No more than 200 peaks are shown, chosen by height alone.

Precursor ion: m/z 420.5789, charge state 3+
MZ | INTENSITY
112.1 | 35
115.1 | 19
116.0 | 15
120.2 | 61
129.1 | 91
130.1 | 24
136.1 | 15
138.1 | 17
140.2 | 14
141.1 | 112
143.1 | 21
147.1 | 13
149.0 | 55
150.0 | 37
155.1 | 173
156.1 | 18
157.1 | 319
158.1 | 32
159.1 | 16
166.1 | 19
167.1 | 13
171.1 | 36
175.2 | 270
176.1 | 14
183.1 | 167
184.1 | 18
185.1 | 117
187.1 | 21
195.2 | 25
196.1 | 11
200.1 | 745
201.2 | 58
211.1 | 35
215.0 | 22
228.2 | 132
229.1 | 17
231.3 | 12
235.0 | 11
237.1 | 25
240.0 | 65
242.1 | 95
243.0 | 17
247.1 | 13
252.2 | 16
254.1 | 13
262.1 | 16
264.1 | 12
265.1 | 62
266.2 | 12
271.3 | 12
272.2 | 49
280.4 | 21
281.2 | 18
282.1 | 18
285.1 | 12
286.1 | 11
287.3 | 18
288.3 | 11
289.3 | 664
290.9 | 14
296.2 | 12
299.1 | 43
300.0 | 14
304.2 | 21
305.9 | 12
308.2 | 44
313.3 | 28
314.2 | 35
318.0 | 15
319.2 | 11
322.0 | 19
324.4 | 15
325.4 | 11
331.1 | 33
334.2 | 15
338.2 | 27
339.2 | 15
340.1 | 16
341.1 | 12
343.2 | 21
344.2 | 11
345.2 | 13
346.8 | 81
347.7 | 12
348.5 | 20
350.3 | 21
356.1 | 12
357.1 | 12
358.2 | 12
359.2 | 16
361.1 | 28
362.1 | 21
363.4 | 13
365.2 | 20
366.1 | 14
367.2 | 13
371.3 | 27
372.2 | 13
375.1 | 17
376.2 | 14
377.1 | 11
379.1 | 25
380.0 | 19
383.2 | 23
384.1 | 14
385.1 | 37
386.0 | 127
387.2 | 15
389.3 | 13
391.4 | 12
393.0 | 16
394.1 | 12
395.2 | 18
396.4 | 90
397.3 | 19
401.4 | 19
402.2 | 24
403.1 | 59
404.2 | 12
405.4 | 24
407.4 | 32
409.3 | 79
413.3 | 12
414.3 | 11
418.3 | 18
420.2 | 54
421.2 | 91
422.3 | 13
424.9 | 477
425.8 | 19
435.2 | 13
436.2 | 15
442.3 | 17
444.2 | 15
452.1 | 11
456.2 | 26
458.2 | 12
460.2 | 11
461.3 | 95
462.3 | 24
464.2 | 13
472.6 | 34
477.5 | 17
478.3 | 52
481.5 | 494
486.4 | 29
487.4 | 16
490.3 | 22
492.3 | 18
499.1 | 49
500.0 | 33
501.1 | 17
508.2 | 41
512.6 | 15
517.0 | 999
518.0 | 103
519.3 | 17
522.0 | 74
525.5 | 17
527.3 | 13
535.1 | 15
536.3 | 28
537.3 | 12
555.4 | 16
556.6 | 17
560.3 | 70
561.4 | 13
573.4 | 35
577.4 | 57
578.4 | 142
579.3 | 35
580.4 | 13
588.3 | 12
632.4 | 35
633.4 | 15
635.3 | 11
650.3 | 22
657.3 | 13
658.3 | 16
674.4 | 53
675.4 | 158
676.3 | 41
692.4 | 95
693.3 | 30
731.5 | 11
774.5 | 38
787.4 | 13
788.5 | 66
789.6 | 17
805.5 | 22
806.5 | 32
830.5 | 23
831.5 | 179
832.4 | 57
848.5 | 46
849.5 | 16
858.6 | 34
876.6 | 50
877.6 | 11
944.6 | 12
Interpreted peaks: 175.2 y1, 478.3 y3, 577.4 y4, 289.3 y4++, 692.4 y5, 346.8 y5++, 396.4 y6++, 848.5 y7, 424.9 y7++, 481.5 y8++, 517.0 y9++, 228.2 b2, 299.1 b3, 157.1 y1-H2O, 461.3 y3-NH3, 675.4 y5-NH3, 831.5 y7-NH3, 200.1 a2, 120.2 imm. F, 462.3 y3-NH3 M+1, 676.3 y5-NH3 M+1, 693.3 y5 M+1, 832.4 y7-NH3 M+1, 849.5 y7 M+1
Best candidate: NIALGVDVFRR
Confidence: near certain, 99%
Molecular formula: C56H94N18O15 | Cleavages seen: 8 of 10 | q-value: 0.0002 | Protein: Outer membrane protein assembly factor BamA (bamA, A0ABU5LVK4) | Position in protein: 507-517 | Neutral mass: 1258.715 Da | Residues the ladder does not order: N1-I2, F9-R10

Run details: Species in the dataset: Rhizobium sp. Leaf68 and Sphingomonas sp. Leaf257. The proteins underwent trypsin digestion. Fragmentation: HCD; instrument: Orbitrap Fusion. Fragment tolerance: 0.5 m/z.